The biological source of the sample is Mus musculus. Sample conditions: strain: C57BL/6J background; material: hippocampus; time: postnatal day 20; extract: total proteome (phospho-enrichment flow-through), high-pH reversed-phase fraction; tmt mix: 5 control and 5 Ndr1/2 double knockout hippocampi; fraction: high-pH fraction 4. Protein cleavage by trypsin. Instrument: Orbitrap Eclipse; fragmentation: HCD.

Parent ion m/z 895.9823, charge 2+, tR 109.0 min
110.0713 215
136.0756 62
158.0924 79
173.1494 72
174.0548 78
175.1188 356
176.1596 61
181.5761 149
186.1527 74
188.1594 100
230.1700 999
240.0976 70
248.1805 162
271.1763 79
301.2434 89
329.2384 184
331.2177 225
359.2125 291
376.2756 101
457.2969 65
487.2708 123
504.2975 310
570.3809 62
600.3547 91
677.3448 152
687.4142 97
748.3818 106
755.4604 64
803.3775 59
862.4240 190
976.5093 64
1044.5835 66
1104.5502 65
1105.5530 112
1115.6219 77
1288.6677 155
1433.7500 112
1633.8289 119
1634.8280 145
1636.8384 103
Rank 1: [TMT6plex]-EQW[Trp->Kynurenin]ANLEQLSAIR
Certainty: 90%
Next best: none
Molecular formula: C75[13C]4H128N21[15N]O25
Precursor mass error: -1.4 ppm
Intensity explained: 48%
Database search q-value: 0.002
Source protein: Spectrin beta chain, non-erythrocytic 1 (Sptbn1, Q62261)
Position in protein: 724-736
Taxon: Mus musculus
Measured neutral mass: 1789.950 Da
Residues whose order the peaks leave open: L6-E7, Q8-I12
Explained peaks: {"175.1188": "y1 +R", "687.4142": "y6", "359.2125": "b1 +[TMT6plex]-E", "487.2708": "b2 +Q", "677.3448": "b3 +W[Trp->Kynurenin]", "748.3818": "b4 +A", "862.4240": "b5 +N", "1104.5502": "b7 +LE", "158.0924": "y1-NH3", "271.1763": "y2-NH3", "331.2177": "a1", "230.1700": "cleaved tag"}